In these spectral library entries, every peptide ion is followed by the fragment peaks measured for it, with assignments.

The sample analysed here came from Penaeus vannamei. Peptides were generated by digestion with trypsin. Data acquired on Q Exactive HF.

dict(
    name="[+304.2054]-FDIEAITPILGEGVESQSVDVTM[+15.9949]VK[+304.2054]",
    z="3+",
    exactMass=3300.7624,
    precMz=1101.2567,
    peakList={110.072: 31, 129.102: 17, 136.076: 38, 139.087: 19, 141.093: 36, 143.099: 19, 145.100: 31, 147.110: 35, 149.117: 18, 157.097: 21, 159.092: 32, 163.111: 16, 169.134: 63, 175.119: 27, 183.149: 39, 186.088: 67, 197.129: 64, 201.182: 53, 203.184: 57, 205.190: 26, 211.144: 33, 219.193: 52, 221.194: 55, 223.202: 22, 244.093: (17, "GEG internal"), 245.186: 37, 253.079: 58, 254.150: 31, 271.176: 35, 299.173: 25, 305.208: 33, 323.218: 54, 324.227: (19, "PIL internal"), 382.209: 97, 419.155: 23, 434.250: 41, 451.315: (100, "y1"), 483.255: 18, 495.295: 36, 538.799: 25, 550.387: (26, "y2"), 567.306: (51, "b2"), 626.389: 58, 680.392: (21, "b3"), 798.470: (33, "y4"), 809.440: (31, "b4"), 815.409: 52, 839.406: 18, 880.471: (57, "b5"), 928.971: 64, 952.488: 20, 988.514: 26, 993.554: (77, "b6"), 1002.507: 81, 1012.568: (30, "y6"), 1050.574: 21, 1059.051: 48, 1076.591: (36, "b7-18"), 1094.602: (80, "b7"), 1198.665: (18, "y8"), 1210.609: 29, 1239.119: 26, 1288.646: 18, 1304.739: (26, "b9")}
)
P(correct): 0.99

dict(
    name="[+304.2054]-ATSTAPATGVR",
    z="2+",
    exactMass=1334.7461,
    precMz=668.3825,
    peakList={110.072: 9, 139.087: 5, 141.093: 9, 143.099: 15, 143.110: 6, 145.099: 21, 145.110: 8, 147.111: 9, 149.117: 5, 157.097: 4, 158.093: (4, "y1-17"), 159.104: 7, 161.111: 4, 163.111: 11, 166.061: 13, 175.119: (27, "y1"), 201.183: 49, 203.184: 16, 205.190: 6, 217.119: 23, 219.193: 32, 221.194: 10, 223.156: 10, 223.201: 6, 234.123: 15, 237.134: 6, 251.150: 100, 304.228: 7, 305.210: (18, "intact tag"), 318.167: 9, 323.218: 8, 338.184: 7, 348.253: (6, "a1"), 350.219: 69, 360.028: 4, 362.228: 6, 366.178: 16, 376.248: (45, "b1"), 433.256: 21, 451.264: 29, 477.297: (5, "b2"), 567.332: 4, 583.325: (7, "y6-17"), 600.347: (20, "y6"), 646.370: 6, 647.384: 5, 647.922: 10, 650.391: 21, 659.378: (12, "precursor-18^2+"), 671.380: (8, "y7"), 736.410: (14, "b5"), 772.436: (11, "y8"), 859.462: (18, "y9"), 960.512: (45, "y10"), 987.533: (5, "b8-18"), 990.624: 4, 1013.540: 5, 1031.549: 97, 1117.567: 20, 1175.653: 7, 1176.641: 5, 1189.630: 5, 1191.659: 11, 1193.655: 25}
)
P(correct): 0.99

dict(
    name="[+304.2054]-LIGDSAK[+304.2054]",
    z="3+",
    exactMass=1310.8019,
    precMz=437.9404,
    peakList={101.071: 8, 110.072: 13, 129.102: 5, 130.066: 6, 131.081: 9, 136.076: 7, 141.102: 5, 143.099: 19, 145.099: 27, 145.110: 6, 153.108: 21, 158.081: 5, 159.076: 6, 159.091: 19, 160.088: 8, 161.110: 5, 163.111: 9, 169.097: 6, 174.131: 6, 177.102: 14, 201.182: 38, 215.121: 6, 219.192: 42, 221.193: 5, 242.077: 8, 253.079: 10, 285.119: 5, 286.139: (5, "IGD internal"), 304.229: 5, 305.210: (27, "intact tag"), 364.701: 6, 374.231: 17, 374.728: 5, 376.247: 39, 386.214: 15, 390.300: (11, "a1"), 392.243: 18, 392.711: 11, 393.210: 72, 394.707: 5, 415.226: 13, 417.292: 6, 418.294: (96, "b1"), 450.315: 7, 451.316: (100, "y1"), 487.318: 6, 505.327: (11, "y2-17"), 522.353: (20, "y2"), 531.380: (22, "b2"), 534.330: 6, 547.335: 6, 556.320: 7, 562.330: 22, 566.340: 14, 580.360: 12, 588.399: (6, "b3"), 609.385: (8, "y3"), 633.385: 9, 651.395: 9, 671.347: 6, 679.432: 5, 703.427: (12, "b4"), 772.451: (9, "b5-18"), 781.435: (6, "y5")}
)
P(correct): 0.99

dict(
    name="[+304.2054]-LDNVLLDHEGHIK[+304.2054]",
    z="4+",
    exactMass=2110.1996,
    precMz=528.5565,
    peakList={102.055: (11, "E immonium"), 110.072: (28, "H immonium"), 129.102: 13, 130.065: 5, 136.075: 7, 143.099: 14, 143.110: 5, 145.099: 20, 153.109: 18, 156.077: 5, 157.097: 7, 159.092: 5, 163.111: 9, 175.119: 10, 187.144: 7, 199.179: 5, 201.123: (6, "LD-28 internal"), 201.182: 41, 203.184: 5, 219.192: 39, 229.118: (5, "LD internal"), 230.077: (7, "DN internal"), 253.091: (7, "DH internal"), 267.109: (8, "HE internal"), 288.202: 9, 305.210: (26, "intact tag"), 342.200: (5, "y6^3+"), 366.177: (6, "LDH internal"), 376.247: 10, 382.133: (6, "DHE internal"), 390.296: (6, "a1"), 418.294: (34, "b1"), 450.310: 7, 451.316: (100, "y1"), 475.312: 7, 489.334: 6, 495.219: (7, "LDHE internal"), 500.828: 5, 512.795: (22, "y6^2+"), 522.358: 15, 533.323: (33, "b2"), 546.358: 10, 564.400: (20, "y2"), 565.348: 11, 570.309: (21, "y7^2+"), 606.354: 11, 619.365: (5, "a3"), 626.852: (24, "y8^2+"), 627.846: 7, 646.369: 5, 647.365: (78, "b3"), 651.378: 7, 675.383: 13, 683.392: (20, "y9^2+"), 689.299: 7, 693.394: 13, 701.455: (8, "y3"), 718.435: (8, "a4"), 746.433: (25, "b4"), 758.485: (14, "y4"), 774.481: 10, 802.382: 6, 806.469: 8, 887.526: (9, "y5")}
)
P(correct): 0.99

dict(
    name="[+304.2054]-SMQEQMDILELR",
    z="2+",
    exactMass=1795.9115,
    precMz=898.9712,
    peakList={101.071: (13, "Q immonium"), 102.055: (14, "E immonium"), 110.071: 54, 130.065: 24, 133.043: 15, 136.076: 65, 139.086: 25, 141.093: 49, 143.099: 35, 145.099: 48, 145.110: 14, 147.110: 52, 149.117: 21, 156.076: 15, 157.097: 24, 158.080: 15, 159.092: 41, 159.104: 19, 160.087: 15, 161.110: 18, 163.098: 12, 163.111: 25, 175.119: (66, "y1"), 183.149: 15, 185.092: 11, 197.127: 11, 201.182: 100, 203.183: 68, 205.190: 27, 213.087: 16, 219.193: 58, 221.194: 48, 223.201: 18, 226.118: 53, 227.099: 13, 253.078: 64, 288.203: (45, "y2"), 305.208: 58, 323.216: 23, 325.186: 28, 374.232: 22, 376.241: 15, 390.296: 12, 392.242: (28, "b1"), 404.275: 21, 418.292: 87, 420.234: 11, 433.265: 16, 451.313: 64, 531.375: 21, 643.415: (47, "y5"), 646.402: 45, 651.345: (11, "b3"), 691.393: 11, 696.388: 19, 717.441: 14, 890.456: (20, "precursor-17^2+"), 1083.520: 38, 1146.583: (11, "y9"), 1154.502: 23, 1182.591: 22, 1274.647: (12, "y10"), 1405.681: (15, "y11"), 1492.715: 54}
)
P(correct): 0.90